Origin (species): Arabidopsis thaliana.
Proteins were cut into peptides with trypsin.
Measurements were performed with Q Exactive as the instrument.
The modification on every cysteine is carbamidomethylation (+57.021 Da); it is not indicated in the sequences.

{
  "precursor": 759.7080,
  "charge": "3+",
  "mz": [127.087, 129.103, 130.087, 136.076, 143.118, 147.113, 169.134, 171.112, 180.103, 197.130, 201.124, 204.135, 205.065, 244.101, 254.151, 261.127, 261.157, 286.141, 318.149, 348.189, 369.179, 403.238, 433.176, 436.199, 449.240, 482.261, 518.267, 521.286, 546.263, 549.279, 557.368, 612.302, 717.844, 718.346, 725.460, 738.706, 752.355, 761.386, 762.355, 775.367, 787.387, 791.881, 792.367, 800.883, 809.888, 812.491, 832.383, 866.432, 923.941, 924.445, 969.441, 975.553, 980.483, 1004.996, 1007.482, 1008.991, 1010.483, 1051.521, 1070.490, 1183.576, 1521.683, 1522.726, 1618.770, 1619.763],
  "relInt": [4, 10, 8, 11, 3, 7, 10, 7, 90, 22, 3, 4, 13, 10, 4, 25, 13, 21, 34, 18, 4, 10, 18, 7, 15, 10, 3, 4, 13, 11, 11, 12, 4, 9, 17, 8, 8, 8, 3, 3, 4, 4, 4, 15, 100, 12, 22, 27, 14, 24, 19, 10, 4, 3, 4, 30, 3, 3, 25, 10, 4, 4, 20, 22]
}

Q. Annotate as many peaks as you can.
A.
y1 +K: 147.113
y2 +G: 204.135
y3 +G: 261.157
y4 +S: 348.189
y5 +T: 449.240
y6 +Y: 612.302
y7 +Y: 775.367
y8 +G: 832.383
y9 +H: 969.441
y10 +T: 1070.490
y11 +L: 1183.576
y14++ +GGH: 717.844
y16 +PS: 1618.770
y16++: 809.888
y17++ +L: 866.432
y18++ +D: 923.941
y19++ +L: 980.483
b2 +IM[Oxidation]: 261.127
b3 +G: 318.149
b5 +LD: 546.263
b19++: 1008.991
y1-H2O: 129.103
y1-NH3: 130.087
y15-H2O++: 752.355
y16-H2O++: 800.883
b2-CH4SO: 197.130
b3-CH4SO: 254.151
b5-CH4SO: 482.261
a5: 518.267
internal GL-CO: 143.118
internal GL: 171.112
internal M[Oxidation]G: 205.065
internal GLD: 286.141
internal M[Oxidation]GLD: 433.176
internal PSGGH: 436.199
internal PSGGHL: 549.279
Y immonium: 136.076
y18++ isotope: 924.445
y16 isotope: 1619.763

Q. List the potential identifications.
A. IM[Oxidation]GLDLPSGGHLTHGYYTSGGK (prob. 0.95)

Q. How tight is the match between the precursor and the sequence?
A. Calculated m/z 759.7038 implies an error of +5.5 ppm.

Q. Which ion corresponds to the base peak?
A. Peak at m/z 809.888, assigned y16++: the last 16 residues (PSGGHLTHGYYTSGGK), charge 2+.

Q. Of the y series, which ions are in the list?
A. y1, y2, y3, y4, y5, y6, y7, y8, y9, y10, y11, y14, y16, y17, y18 and y19.